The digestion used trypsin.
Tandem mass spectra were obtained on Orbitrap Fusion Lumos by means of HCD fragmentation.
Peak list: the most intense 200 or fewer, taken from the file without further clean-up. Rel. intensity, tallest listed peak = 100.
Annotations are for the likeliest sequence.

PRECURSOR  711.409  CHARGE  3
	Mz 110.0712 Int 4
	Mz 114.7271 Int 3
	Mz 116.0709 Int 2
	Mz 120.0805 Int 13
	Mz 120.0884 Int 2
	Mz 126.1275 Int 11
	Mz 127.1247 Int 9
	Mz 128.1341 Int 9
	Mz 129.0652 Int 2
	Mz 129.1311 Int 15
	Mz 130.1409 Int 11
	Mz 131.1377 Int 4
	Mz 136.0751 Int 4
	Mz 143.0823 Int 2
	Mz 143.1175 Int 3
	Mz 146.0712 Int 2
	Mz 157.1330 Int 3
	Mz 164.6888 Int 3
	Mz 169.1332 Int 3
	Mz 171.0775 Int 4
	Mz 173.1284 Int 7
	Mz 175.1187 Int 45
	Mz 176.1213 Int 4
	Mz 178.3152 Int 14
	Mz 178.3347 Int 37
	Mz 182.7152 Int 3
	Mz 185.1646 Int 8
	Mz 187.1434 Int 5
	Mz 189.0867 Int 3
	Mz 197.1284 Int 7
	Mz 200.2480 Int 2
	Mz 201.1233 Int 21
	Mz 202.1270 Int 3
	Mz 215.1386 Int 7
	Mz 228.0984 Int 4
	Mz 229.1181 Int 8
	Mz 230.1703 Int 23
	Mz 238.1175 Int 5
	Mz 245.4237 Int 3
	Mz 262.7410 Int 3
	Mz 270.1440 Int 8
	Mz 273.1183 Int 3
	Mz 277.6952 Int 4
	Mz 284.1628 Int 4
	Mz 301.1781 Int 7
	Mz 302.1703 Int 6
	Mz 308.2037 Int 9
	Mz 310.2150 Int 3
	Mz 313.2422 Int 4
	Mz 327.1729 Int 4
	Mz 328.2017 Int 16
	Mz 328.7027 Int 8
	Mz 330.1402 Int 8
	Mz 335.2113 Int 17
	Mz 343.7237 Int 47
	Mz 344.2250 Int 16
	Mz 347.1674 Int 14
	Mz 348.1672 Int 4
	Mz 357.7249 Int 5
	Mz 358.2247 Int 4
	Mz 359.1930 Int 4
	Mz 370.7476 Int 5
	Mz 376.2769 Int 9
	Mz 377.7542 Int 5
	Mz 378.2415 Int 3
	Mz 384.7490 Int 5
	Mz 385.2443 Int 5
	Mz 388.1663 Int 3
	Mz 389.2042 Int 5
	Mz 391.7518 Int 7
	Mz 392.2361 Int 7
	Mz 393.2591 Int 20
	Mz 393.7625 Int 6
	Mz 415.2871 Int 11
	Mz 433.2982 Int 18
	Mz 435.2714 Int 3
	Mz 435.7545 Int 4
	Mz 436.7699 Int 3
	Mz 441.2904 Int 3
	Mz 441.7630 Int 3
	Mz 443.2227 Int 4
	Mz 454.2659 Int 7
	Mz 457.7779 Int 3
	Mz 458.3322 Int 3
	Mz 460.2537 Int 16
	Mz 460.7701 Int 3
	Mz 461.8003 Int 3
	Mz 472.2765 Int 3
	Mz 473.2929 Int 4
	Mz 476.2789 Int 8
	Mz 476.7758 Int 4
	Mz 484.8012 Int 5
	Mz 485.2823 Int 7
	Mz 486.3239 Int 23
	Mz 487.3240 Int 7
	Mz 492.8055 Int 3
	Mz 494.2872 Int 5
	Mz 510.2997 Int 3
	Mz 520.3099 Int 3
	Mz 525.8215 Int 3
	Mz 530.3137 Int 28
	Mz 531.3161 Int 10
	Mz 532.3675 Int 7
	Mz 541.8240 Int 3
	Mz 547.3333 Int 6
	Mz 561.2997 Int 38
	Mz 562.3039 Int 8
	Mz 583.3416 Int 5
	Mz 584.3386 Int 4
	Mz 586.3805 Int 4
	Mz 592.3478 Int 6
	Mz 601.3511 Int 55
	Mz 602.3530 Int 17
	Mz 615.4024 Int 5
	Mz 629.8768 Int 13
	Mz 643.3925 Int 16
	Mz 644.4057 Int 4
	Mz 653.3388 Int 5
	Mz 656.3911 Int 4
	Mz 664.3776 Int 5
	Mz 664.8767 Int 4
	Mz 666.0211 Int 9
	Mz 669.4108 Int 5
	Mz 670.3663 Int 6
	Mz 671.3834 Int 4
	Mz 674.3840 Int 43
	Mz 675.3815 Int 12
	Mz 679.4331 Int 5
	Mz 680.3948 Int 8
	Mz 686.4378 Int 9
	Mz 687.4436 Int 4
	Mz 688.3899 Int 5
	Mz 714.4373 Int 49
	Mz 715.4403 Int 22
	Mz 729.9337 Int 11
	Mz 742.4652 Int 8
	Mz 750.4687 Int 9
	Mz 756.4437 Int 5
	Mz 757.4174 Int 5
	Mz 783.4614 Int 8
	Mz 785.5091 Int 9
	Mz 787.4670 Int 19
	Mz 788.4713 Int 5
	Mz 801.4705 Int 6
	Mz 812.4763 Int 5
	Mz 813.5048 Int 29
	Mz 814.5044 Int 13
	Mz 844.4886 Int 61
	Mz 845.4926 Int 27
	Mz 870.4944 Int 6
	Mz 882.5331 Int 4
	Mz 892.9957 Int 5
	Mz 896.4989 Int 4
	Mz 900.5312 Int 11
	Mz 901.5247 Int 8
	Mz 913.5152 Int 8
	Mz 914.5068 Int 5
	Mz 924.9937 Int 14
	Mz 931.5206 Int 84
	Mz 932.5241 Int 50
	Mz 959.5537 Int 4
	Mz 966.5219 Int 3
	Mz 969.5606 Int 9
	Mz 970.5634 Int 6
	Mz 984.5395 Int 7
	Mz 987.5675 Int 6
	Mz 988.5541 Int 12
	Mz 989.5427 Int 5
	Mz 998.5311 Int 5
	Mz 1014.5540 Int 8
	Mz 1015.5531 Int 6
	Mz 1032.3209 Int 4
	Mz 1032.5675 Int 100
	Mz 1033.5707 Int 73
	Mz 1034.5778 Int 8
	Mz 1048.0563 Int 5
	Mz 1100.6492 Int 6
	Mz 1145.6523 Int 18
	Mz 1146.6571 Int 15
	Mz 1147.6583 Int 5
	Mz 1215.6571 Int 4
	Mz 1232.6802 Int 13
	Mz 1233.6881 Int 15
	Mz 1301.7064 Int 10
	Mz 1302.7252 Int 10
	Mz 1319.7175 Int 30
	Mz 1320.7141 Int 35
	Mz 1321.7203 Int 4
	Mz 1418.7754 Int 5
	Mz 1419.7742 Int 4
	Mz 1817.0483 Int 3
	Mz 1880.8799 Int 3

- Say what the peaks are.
  175.1187 y1 +R; 347.1674 y3 +GD; 460.2537 y4 +I; 561.2997 y5 +T; 674.3840 y6 +L; 787.4670 y7 +L; 844.4886 y8 +G; 931.5206 y9 +S; 1032.5675 y10 +T; 1145.6523 y11 +L; 1232.6802 y12 +S; 1319.7175 y13 +S; 1418.7754 y14 +V; 486.3239 b3 +AGK(tmt); 601.3511 b4 +D; 301.1781 b4^2; 714.4373 b5 +L; 357.7249 b5^2; 813.5048 b6 +V; 900.5312 b7 +S; 987.5675 b8 +S; 494.2872 b8^2; 1100.6492 b9 +L; 273.1183 y2-NH3; 330.1402 y3-NH3; 443.2227 y4-NH3; 913.5152 y9-H2O; 1014.5540 y10-H2O; 1215.6571 y12-NH3; 1301.7064 y13-H2O; 583.3416 b4-H2O; 882.5331 b7-H2O; 441.7630 b7-H2O^2; 969.5606 b8-H2O; 485.2823 b8-H2O^2; 541.8240 b9-H2O^2; 592.3478 b10-H2O^2; 664.3776 b12-H2O^2; 458.3322 a3; 686.4378 a5; 785.5091 a6; 171.0775 int(TS-H2O); 173.1284 int(SL-CO); 187.1434 int(LT-CO); 189.0867 int(TS); 197.1284 int(LT-H2O); 201.1233 int(SL); 215.1386 int(LT); 229.1181 int(DL); 284.1628 int(SLT-H2O); 302.1703 int(SLT); 359.1930 int(LTSG); 385.2443 int(GLLT); 389.2042 int(SSLT); 415.2871 int(GK(tmt)); 473.2929 int(K(tmt)D); 530.3137 int(GK(tmt)D); 586.3805 int(K(tmt)DL); 230.1703 tag ion; 126.1275 reporter; 127.1247 reporter; 128.1341 reporter; 129.1311 reporter; 130.1409 reporter; 131.1377 reporter; 176.1213 y1+i; 202.1270 int(SL)+i; 348.1672 y3+i; 358.2247 b5^2+i; 487.3240 b3+i; 531.3161 int(GK(tmt)D)+i; 562.3039 y5+i; 602.3530 b4+i; 664.8767 b12-H2O^2+i; 675.3815 y6+i; 687.4436 a5+i; 715.4403 b5+i; 788.4713 y7+i; 814.5044 b6+i; 845.4926 y8+i; 932.5241 y9+i; 970.5634 b8-H2O+i; 1015.5531 y10-H2O+i; 1033.5707 y10+i; 1034.5778 y10+2i; 1146.6571 y11+i; 1147.6583 y11+2i; 1233.6881 y12+i; 1320.7141 y13+i; 1321.7203 y13+2i; 1419.7742 y14+i

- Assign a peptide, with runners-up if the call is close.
  AGK(tmt)DLVSSLTSGLLTIGDR (99%)

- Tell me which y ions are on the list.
  y1, y3, y4, y5, y6, y7, y8, y9, y10, y11, y12, y13 and y14.

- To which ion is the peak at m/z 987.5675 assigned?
  The annotation at m/z 987.5675 is b8, which stands for the first 8 residues (AGKDLVSS), charge 1+.

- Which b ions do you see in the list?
  b3, b4, b5, b6, b7, b8 and b9.

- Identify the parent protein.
  ATP-citrate synthase (ACLY, P53396), residues 916 to 934.